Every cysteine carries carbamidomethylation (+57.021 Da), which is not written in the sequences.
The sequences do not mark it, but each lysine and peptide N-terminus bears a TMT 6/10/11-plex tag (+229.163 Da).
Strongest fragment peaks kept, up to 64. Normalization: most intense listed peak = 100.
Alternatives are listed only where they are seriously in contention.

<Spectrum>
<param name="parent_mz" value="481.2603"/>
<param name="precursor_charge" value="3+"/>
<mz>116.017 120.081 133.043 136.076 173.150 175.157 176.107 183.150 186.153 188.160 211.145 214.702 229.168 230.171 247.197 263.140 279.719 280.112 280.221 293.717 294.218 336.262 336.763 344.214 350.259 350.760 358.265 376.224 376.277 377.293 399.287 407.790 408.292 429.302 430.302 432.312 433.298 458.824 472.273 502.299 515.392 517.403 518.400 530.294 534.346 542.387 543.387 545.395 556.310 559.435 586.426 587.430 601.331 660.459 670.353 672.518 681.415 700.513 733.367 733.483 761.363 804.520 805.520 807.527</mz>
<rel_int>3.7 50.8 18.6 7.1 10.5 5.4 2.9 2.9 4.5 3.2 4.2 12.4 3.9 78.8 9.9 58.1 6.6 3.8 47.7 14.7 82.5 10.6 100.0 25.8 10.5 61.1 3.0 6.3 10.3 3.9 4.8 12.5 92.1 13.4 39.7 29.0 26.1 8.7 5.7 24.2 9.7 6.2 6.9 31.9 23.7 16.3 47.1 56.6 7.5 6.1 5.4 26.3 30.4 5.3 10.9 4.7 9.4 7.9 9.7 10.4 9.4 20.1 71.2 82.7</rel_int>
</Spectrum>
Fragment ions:
- 376.277: y1 +K
- 433.298: y2 +G
- 534.346: y3 +T
- 681.415: y4 +F
- 344.214: b1 +N
- 530.294: b2 +W
- 601.331: b3 +A
- 761.363: b4 +C
- 358.265: y1-18
- 502.299: a2
- 733.367: a4
- 120.081: imm. F
- 133.043: imm. C(cam)
- 230.171: cleaved tag
Candidate: NWACFTGK
Est. probability: 99%
Other contenders: nothing close
Mods: only the fixed ones
Formula: C60[13C]8H102N14[15N]2O16S
Calculated monoisotopic mass: 1440.7590 Da
Precursor error: +0.1 ppm
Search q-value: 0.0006
Organism: Homo sapiens

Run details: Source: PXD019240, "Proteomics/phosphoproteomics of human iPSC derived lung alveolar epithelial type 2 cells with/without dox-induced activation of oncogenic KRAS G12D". Organism(s): Homo sapiens. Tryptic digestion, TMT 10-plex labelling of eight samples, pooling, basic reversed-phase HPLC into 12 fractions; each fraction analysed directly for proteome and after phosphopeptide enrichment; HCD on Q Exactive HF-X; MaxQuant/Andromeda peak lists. Conditions of this sample: strain: iPSC line with NKX2-1 GFP and SFTPC tdTomato reporters; material: iPSC-derived alveolar epithelial type 2 cells; genotype: doxycycline-inducible KRAS G12D in AAVS1; extract: whole proteome; tmt mix: doxycycline vs vehicle. Peptides were generated by digestion with trypsin. MS/MS acquired on Q Exactive HF-X. Fragments with a clear isotope pattern were recalculated as singly charged ions.